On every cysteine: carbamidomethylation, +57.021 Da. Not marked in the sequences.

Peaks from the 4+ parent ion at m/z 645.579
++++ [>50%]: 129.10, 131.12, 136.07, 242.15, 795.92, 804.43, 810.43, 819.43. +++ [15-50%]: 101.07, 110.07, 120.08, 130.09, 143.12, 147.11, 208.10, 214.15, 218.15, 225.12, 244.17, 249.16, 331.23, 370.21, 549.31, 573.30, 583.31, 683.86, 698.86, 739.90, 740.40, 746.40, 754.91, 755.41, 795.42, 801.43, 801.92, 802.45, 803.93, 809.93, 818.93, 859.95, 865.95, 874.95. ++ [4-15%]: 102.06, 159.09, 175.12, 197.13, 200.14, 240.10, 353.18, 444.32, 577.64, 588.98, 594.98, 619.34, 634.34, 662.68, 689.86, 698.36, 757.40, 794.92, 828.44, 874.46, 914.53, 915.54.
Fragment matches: 175.12 = y1, 549.31 = y5, 143.12 = a2, 102.06 = Imm-E, 110.07 = Imm-H, 120.08 = Imm-F, 136.07 = Imm-Y
Suggested sequence: GLYLETEVGHHKLSSESYGFVAR
Assignment confidence: 60%

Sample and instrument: Protease: trypsin. Instrument | Q Exactive HF-X.